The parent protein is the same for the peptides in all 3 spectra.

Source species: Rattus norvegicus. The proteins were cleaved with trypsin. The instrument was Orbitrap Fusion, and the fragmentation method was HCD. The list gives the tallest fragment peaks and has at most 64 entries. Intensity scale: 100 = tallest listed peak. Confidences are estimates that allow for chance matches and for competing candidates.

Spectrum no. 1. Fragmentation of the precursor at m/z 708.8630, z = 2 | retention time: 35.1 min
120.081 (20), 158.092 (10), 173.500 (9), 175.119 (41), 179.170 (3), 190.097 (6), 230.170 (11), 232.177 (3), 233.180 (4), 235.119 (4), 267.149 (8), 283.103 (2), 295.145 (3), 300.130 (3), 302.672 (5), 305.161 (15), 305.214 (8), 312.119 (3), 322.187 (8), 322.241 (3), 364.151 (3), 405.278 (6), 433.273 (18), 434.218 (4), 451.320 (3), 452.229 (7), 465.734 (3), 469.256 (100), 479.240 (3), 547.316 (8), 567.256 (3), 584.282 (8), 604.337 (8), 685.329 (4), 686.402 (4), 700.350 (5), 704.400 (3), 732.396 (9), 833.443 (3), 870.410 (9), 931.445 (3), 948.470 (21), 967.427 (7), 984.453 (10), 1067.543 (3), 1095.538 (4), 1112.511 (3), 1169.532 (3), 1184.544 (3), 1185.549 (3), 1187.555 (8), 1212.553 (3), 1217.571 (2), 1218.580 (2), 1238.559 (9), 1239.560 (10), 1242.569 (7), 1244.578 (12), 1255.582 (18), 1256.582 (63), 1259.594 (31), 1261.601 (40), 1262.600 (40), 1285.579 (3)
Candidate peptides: {"[TMTpro]-QNGQTDFFR": "very strong, 99%"}
Peak labels: Imm-F at 120.081, y1-NH3 at 158.092, y1 at 175.119, internal FF-CO at 267.149, internal FF at 295.145, internal NGQ at 300.130, y2-NH3 at 305.161, whole tag at 305.214, y2 at 322.187, internal TDF at 364.151, a1 at 405.278, b1 at 433.273, y3-NH3 at 452.229, y3 at 469.256, b2 at 547.316, y4-NH3 at 567.256, y4 at 584.282, b3 at 604.337, y5 at 685.329, parent-NH3++ at 700.350, a4 at 704.400, b4 at 732.396, b5 at 833.443, y7 at 870.410, b6-NH3 at 931.445, b6 at 948.470, y8-NH3 at 967.427, y8 at 984.453, a7 at 1067.543, b7 at 1095.538

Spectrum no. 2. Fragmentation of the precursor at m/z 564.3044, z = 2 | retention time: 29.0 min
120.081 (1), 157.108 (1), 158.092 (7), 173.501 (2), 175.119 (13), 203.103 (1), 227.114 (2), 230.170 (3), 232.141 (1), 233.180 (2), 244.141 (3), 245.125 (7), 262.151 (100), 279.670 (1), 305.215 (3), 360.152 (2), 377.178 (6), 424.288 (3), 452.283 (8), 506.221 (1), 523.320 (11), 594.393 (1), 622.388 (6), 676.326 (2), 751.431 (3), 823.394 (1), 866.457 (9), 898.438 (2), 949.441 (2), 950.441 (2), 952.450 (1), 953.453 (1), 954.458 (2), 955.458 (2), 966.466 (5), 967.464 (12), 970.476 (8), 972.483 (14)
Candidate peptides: {"[TMTpro]-FAVEDSR": "very strong, 99%"}
Peak labels: Imm-F at 120.081, y1-H2O at 157.108, y1-NH3 at 158.092, y1 at 175.119, y2-H2O at 244.141, y2-NH3 at 245.125, y2 at 262.151, whole tag at 305.215, y3-NH3 at 360.152, y3 at 377.178, a1 at 424.288, b1 at 452.283, y4 at 506.221, b2 at 523.320, a3 at 594.393, b3 at 622.388, y6 at 676.326, b4 at 751.431, b5 at 866.457

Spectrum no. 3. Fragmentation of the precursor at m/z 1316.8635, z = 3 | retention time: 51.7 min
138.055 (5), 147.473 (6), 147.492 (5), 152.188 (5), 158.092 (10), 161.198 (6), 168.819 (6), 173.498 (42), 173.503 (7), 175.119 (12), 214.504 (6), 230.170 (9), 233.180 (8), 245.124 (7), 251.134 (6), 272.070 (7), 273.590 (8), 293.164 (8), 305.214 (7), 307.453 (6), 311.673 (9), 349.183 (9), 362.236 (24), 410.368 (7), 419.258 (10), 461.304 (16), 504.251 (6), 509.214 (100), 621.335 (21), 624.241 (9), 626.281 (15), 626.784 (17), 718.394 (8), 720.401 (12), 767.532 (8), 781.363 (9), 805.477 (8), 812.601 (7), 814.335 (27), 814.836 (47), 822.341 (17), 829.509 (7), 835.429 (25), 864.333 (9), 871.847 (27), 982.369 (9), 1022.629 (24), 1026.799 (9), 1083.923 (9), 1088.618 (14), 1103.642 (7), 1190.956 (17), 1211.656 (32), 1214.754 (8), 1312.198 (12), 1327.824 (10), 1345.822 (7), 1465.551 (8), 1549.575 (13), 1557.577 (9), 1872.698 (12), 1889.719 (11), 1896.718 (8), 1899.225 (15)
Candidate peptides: {"[TMTpro]-GVC[Carbamidomethyl]VDGQC[Carbamidomethyl]IC[Carbamidomethyl]DSEYSGDDC[Carbamidomethyl]SELRC[Carbamidomethyl]PTDC[Carbamidomethyl]SSR": "very strong, 99%"}
Peak labels: y1-NH3 at 158.092, y1 at 175.119, y2-NH3 at 245.124, whole tag at 305.214, y3 at 349.183, b1 at 362.236, b2 at 461.304, y4 at 509.214, b3 at 621.335, y5 at 624.241, y10++ at 626.281, y10++ 13C at 626.784, b4 at 720.401, y13++ at 814.335, y13++ 13C at 814.836, y7 at 822.341, b5 at 835.429, y14++ at 871.847, y8 at 982.369, y20++ at 1190.956, y26++ at 1557.577, y16-H2O at 1896.718

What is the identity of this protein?
Tenascin-R (Tnr, Q05546).

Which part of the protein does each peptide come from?
GVCVDGQCICDSEYSGDDCSELRCPTDCSSR (212-242), QNGQTDFFR (1182-1190), FAVEDSR (1242-1248).

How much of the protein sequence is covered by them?
They account for 47 of the protein's 1356 residues (3%).